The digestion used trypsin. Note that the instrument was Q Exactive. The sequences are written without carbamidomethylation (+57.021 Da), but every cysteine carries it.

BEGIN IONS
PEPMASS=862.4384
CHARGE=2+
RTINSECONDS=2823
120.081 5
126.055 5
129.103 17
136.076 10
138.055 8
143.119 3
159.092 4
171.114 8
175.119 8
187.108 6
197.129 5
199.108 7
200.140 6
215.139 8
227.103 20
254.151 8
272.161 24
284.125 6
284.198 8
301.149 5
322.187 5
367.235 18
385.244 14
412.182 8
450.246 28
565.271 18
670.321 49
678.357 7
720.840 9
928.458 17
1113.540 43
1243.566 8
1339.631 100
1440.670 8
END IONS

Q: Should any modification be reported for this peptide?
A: Negative.

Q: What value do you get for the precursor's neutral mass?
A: Using (m/z − 1.00728) × 2, the mass is 1722.862 Da.

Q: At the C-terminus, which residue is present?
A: Arginine (R).

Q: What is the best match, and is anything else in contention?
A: LGITPEGQSYLDQFR
Confidence: almost certain, 99%
Could also be: none in contention

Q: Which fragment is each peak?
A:
175.119,y1
322.187,y2
450.246,y3
565.271,y4
678.357,y5
928.458,y7
1113.540,y9
1339.631,y11
670.321,y11^2+
1440.670,y12
720.840,y12^2+
171.114,b2
284.198,b3
385.244,b4
367.235,b4-18
143.119,a2
197.129,internal IT-18
199.108,internal TP
215.139,internal IT
227.103,internal PE
254.151,internal GIT-18
272.161,internal GIT
284.125,internal PEG
412.182,internal PEGQ
120.081,F immonium
136.076,Y immonium

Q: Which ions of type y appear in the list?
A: y1, y2, y3, y4, y5, y7, y9, y11 and y12.

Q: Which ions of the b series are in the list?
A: b2, b3 and b4.

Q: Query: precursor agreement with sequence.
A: The deviation from the calculated m/z of 862.4361 is +2.6 ppm.